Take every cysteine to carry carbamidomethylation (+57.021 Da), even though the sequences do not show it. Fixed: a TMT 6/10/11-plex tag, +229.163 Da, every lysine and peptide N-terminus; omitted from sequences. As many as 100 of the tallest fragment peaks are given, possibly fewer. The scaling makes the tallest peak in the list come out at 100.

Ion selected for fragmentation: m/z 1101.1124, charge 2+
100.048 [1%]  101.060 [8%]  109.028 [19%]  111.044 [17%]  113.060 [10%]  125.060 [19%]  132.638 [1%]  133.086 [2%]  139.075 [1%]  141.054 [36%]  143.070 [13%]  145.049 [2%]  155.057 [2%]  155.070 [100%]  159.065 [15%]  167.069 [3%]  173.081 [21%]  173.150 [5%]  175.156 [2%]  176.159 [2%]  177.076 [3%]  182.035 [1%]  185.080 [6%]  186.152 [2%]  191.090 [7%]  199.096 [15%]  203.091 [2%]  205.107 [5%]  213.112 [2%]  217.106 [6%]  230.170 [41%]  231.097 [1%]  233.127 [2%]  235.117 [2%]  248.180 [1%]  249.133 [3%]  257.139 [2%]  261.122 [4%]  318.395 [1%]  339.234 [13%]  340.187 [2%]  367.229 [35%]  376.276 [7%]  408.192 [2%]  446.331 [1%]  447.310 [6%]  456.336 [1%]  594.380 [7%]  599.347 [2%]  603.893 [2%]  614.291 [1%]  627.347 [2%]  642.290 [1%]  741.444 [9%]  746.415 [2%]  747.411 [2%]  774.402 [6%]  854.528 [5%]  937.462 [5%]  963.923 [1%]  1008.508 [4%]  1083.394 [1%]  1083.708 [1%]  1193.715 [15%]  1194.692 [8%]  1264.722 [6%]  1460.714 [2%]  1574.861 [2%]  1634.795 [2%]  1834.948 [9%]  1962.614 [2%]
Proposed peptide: HPYFYAPELLFFAK
How sure: 0.99
Error: -1.1 ppm | Backbone bonds with an ion: 10 of 13 | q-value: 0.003 | Protein: Albumin (ALB, P02768) | Measured neutral mass: 2200.210 Da | Stretches of unproven order: P2-Y3, P7-L9
Labelled peaks: 230.17 is whole tag | 367.23 is b1 | 1193.72 is y8 | 339.23 is a1 | 741.44 is y4 | 376.28 is y1 | 594.38 is y3 | 774.40 is b4 | 447.31 is y2 | 1264.72 is y9 | 937.46 is b5 | 854.53 is y5 | 1008.51 is b6 | 627.35 is b3 | 340.19 is internal PEL | 408.19 is internal PYF | 1574.86 is y11 | 599.35 is a3 | 746.42 is a4 | 642.29 is internal PYFYA

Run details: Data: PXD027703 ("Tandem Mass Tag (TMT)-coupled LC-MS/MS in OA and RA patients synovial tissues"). The sample originates from Homo sapiens. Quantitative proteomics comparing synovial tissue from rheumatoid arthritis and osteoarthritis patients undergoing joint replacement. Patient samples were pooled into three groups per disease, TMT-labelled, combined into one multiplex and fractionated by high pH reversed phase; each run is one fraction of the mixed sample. The peptides result from digestion with trypsin. Instrument: Q Exactive; fragmentation: HCD.